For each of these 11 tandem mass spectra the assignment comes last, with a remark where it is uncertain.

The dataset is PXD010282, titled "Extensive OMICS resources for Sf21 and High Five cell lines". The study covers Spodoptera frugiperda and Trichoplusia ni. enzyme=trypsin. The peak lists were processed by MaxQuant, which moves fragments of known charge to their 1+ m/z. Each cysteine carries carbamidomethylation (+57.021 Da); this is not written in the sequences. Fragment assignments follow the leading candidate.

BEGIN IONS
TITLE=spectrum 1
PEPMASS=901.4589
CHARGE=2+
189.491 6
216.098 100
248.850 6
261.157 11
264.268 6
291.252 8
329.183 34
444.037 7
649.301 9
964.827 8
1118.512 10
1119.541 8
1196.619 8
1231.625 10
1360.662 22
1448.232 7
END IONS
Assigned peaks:
y2 261.157
y5 649.301
y9 1118.512
y10 1231.625
y11 1360.662
b2 216.098
b3 329.183
Candidate sequences: {"SQIIELNNQIDCINK": "99%"}
Chemical formula: C75H128N22O27S; Mass error: -0.4 ppm; Intensity explained: 75%; Taxon: Trichoplusia ni; Order taken from the database: S1-Q2, N7-I10, D11-I13, N14-K15

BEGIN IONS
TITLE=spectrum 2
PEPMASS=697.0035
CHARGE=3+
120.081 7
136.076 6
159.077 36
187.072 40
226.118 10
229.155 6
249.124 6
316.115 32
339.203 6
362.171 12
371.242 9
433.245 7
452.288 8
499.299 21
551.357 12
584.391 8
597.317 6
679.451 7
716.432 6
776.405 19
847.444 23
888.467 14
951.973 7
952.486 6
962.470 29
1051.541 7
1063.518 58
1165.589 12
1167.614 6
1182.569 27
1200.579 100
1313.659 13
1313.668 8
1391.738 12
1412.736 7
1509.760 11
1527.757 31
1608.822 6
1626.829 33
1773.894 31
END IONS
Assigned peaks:
y3 371.242
y5 499.299
y8 776.405
y9 847.444
y10 962.470
y11 1063.518
y12 1200.579
y13 1313.659
y14 1412.736
y15 1527.757
y16 1626.829
y17 1773.894
y18 2+ 951.973
b2 187.072
b3 316.115
y12-H2O 1182.569
y15-H2O 1509.760
y16-H2O 1608.822
a2 159.077
internal GAP 226.118
internal FVD 362.171
imm(F) 120.081
imm(Y) 136.076
Candidate sequences: {"DAEFVDVIHTDAGGYGAPVR": "99%"}
Chemical formula: C92H137N25O31; Mass error: -1.2 ppm; Intensity explained: 81%; Taxon: Trichoplusia ni; Order taken from the database: D1-A2, G13-Y15, G16-A17, P18-R20

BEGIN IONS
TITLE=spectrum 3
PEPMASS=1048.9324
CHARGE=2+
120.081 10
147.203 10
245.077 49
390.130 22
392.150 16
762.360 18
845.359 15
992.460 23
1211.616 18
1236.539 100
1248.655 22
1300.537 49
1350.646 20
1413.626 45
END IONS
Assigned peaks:
y6 762.360
y10 1300.537
y11 1413.626
y13 2+ 845.359
y8-CH4SO 992.460
y10-CH4SO 1236.539
b3-H2O 390.130
imm(F) 120.081
Candidate sequences: {"EYDEFIDEFM[+15.9949]EACVQR": "90%"}
Chemical formula: C90H129N21O33S2; Mass error: -0.0 ppm; Intensity explained: 68%; Order taken from the database: E1-D3, E4-F5, D7-M10, E11-R16

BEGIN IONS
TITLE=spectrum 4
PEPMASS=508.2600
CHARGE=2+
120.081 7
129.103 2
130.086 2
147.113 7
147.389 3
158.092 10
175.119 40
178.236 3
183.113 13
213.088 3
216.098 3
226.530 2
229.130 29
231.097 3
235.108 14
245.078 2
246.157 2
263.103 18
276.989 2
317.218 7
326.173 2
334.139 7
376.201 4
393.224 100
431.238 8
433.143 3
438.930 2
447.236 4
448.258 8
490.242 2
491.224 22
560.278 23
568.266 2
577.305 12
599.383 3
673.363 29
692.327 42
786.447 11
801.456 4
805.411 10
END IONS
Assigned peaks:
y1 147.113
y3 317.218
y4 448.258
y5 577.305
y6 692.327
y7 805.411
b5 568.266
y1-H2O 129.103
y1-NH3 130.086
y5-NH3 560.278
a2 183.113
Candidate sequences: {"[-17.0265]-QVLDEMGIK": "99%"}
Chemical formula: C44H74N10O15S; Mass error: -0.1 ppm; Intensity explained: 27%; Taxon: Trichoplusia ni; Order taken from the database: Q1-V2, G7-I8

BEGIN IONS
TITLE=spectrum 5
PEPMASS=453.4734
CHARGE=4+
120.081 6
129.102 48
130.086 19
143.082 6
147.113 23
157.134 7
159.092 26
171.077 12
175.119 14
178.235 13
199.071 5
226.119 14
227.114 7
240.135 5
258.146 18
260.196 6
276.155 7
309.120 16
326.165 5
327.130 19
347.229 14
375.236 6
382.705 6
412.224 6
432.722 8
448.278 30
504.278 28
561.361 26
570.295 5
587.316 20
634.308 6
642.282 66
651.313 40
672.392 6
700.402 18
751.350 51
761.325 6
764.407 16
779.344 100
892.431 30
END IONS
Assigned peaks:
y1 147.113
y2 276.155
y5 634.308
b6 642.282
b7 779.344
b8 892.431
y1-H2O 129.102
y1-NH3 130.086
y2-H2O 258.146
b2-NH3 227.114
b7-H2O 761.325
a7 751.350
imm(W) 159.092
Candidate sequences: {"SRPEGDHLVWDKDEK": "90%"}
Chemical formula: C78H119N23O27; Mass error: -0.0 ppm; Intensity explained: 53%; Taxon: Trichoplusia ni; Order taken from the database: S1-D6, V9-W10, D11-D13

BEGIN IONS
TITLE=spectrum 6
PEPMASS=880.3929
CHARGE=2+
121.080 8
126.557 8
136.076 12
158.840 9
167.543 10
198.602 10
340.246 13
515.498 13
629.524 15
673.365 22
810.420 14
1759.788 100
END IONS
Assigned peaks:
y7 673.365
y8 810.420
precursor 1759.788
imm(Y) 136.076
Candidate sequences: {"YDYQQDHHSGPASVR": "60%"}

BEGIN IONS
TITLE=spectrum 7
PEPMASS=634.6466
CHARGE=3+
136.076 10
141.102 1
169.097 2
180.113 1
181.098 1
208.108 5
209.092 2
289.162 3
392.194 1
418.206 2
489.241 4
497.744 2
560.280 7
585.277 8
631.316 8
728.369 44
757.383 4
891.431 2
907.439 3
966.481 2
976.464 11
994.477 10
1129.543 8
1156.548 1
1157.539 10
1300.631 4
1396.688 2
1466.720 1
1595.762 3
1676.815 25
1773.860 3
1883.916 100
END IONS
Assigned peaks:
y3 289.162
y4 418.206
y5 489.241
y6 560.280
y7 631.316
y8 728.369
y9 891.431
y13 1300.631
y15 2+ 757.383
y16 1676.815
y17 1773.860
b2-H2O 208.108
b2-NH3 209.092
b5-NH3 585.277
b8-NH3 907.439
b9-NH3 994.477
b9-NH3 2+ 497.744
b10-H2O 1156.548
b10-NH3 1157.539
b14-H2O 1466.720
b15-H2O 1595.762
internal PA-CO 141.102
internal PA 169.097
imm(Y) 136.076
Candidate sequences: {"QPYGRPPQSYPAAAEGGR": "99%"}
Chemical formula: C83H124N26O26; Mass error: -0.0 ppm; Intensity explained: 56%; Taxon: Trichoplusia ni; Order taken from the database: G4-R5, P6-S9, G16-R18

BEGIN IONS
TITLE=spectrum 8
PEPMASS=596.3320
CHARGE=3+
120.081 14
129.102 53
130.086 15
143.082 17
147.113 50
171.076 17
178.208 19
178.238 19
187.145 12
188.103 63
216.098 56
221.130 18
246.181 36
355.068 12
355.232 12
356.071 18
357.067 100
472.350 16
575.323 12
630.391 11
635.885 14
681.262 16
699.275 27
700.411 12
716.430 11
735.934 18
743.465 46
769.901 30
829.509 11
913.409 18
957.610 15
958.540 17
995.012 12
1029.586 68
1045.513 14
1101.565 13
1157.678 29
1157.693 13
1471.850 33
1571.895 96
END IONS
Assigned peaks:
y1 147.113
y2 246.181
y4 472.350
y6 716.430
y7 829.509
y8 958.540
y9 1029.586
y10 1157.678
y11 2+ 635.885
y12 2+ 700.411
y13 2+ 735.934
y14 1571.895
b2 216.098
y1-H2O 129.102
y1-NH3 130.086
a2 188.103
Candidate sequences: {"NTTAELKAEIEDILVK": "99%"}
Chemical formula: C78H135N19O28; Mass error: +1.0 ppm; Intensity explained: 52%; Taxon: Trichoplusia ni; Order taken from the database: N1-T2, E11-D12

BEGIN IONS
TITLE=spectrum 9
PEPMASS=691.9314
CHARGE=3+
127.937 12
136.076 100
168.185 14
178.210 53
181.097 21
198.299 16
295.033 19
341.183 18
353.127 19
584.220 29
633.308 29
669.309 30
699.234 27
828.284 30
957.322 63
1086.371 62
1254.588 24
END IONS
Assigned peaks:
b5 584.220
b6 699.234
b7 828.284
b8 957.322
b9 1086.371
y5-CH4SO 633.308
imm(Y) 136.076
Candidate sequences: {"HDEAMDEEEYQLDM[+15.9949]M[+15.9949]R": "90%"}
Chemical formula: C82H124N22O35S3; Mass error: -1.8 ppm; Intensity explained: 60%; Taxon: Trichoplusia ni; Order taken from the database: H1-M5, Y10-R16

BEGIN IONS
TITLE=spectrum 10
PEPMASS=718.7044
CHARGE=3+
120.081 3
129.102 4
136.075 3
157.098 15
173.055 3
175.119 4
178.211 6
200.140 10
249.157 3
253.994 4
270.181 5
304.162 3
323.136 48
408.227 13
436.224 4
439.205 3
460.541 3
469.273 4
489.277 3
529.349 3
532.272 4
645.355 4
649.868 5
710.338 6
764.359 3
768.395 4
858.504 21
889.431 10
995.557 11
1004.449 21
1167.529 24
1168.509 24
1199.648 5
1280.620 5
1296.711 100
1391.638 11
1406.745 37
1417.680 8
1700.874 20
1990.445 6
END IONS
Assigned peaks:
y1 175.119
y4 529.349
y7 858.504
y8 995.557
y10 1199.648
y11 1296.711
y14 1700.874
y8-H2O 2+ 489.277
y12-H2O 1406.745
y13-H2O 2+ 768.395
b3-H2O 323.136
b4-H2O 436.224
internal PGFH 439.205
imm(F) 120.081
Candidate sequences: {"EPNLFEQPGFHSEILQIR": "90%"}
Chemical formula: C98H148N26O29; Mass error: +0.4 ppm; Intensity explained: 56%; Taxon: Trichoplusia ni; Order taken from the database: E1-L4, F5-Q7, G9-F10, S12-I14, L15-I17

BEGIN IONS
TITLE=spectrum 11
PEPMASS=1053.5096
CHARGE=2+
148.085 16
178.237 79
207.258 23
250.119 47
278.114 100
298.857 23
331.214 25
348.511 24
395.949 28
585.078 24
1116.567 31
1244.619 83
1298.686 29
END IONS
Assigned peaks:
y10 1116.567
y11 1244.619
b2 278.114
a2 250.119
Candidate sequences: {"NYVEENIQNGDISNLLDR": "60%"}